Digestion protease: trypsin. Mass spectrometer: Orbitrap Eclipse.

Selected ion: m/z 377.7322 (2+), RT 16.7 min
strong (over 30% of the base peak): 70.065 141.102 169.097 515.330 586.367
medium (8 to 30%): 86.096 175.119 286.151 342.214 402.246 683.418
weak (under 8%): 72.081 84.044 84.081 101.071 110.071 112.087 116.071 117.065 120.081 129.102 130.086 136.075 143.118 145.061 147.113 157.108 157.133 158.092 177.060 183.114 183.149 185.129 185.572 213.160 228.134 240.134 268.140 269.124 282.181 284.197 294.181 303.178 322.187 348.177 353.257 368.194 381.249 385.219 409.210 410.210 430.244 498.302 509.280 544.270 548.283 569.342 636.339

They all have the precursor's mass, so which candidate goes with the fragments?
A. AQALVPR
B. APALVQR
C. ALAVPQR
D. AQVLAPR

Answer: B

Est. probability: 0.99
Peak annotations:
m/z 175.119: y1
m/z 303.178: y2
m/z 402.246: y3
m/z 515.330: y4
m/z 586.367: y5
m/z 683.418: y6
m/z 342.214: y6++
m/z 169.097: b2
m/z 240.134: b3
m/z 157.108: y1-H2O
m/z 158.092: y1-NH3
m/z 286.151: y2-NH3
m/z 385.219: y3-NH3
m/z 498.302: y4-NH3
m/z 569.342: y5-NH3
m/z 141.102: a2
m/z 157.133: internal-AL-CO
m/z 185.129: internal-AL
m/z 213.160: internal-LV
m/z 228.134: internal-VQ
m/z 282.181: internal-PAL
m/z 284.197: internal-ALV
m/z 381.249: internal-PALV
m/z 70.065: imm. P
m/z 72.081: imm. V
m/z 84.044: imm. Q-NH3
m/z 86.096: imm. L/I
m/z 101.071: imm. Q
m/z 112.087: imm. R-NH3